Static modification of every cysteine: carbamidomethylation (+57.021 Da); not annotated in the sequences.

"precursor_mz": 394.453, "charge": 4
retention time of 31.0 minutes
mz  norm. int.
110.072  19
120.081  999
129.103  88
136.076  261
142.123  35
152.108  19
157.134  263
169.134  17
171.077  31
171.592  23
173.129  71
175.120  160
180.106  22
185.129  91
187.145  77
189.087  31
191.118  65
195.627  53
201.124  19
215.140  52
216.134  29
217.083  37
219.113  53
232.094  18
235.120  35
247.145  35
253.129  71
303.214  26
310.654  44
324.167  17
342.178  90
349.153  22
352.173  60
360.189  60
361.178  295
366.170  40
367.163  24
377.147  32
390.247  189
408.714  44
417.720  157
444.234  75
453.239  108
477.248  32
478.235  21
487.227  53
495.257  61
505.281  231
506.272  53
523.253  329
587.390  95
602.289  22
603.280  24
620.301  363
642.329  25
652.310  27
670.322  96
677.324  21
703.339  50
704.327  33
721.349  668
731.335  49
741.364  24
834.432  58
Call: KSGSYFALTDDSKR, very high
Mods: none | Theoretical neutral mass: 1573.7736 Da | Taxon: Homo sapiens | Precursor neutral mass: 1573.783 Da
What each peak is:
120.081  immonium F
136.076  immonium Y
157.134  internal-AL-CO
171.592  b4-H2O++
175.120  y1
185.129  internal-AL
187.145  internal-LT-CO
189.087  internal-TD-CO
191.118  internal-FA-CO
195.627  y3++
215.140  internal-LT
216.134  b2
217.083  internal-TD
219.113  internal-FA
232.094  internal-SGS
303.214  y2
310.654  y5++
342.178  b4-H2O
352.173  y6-H2O++
360.189  b4
361.178  y6++
390.247  y3
408.714  y7-H2O++
417.720  y7++
444.234  y8-H2O++
453.239  y8++
495.257  a5
523.253  b5
602.289  y5-H2O
603.280  y5-NH3
620.301  y5
642.329  a6
652.310  b6-H2O
670.322  b6
703.339  y6-H2O
704.327  y6-NH3
721.349  y6
741.364  b7
834.432  y7

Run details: Species sampled: Homo sapiens. Fragmentation by HCD.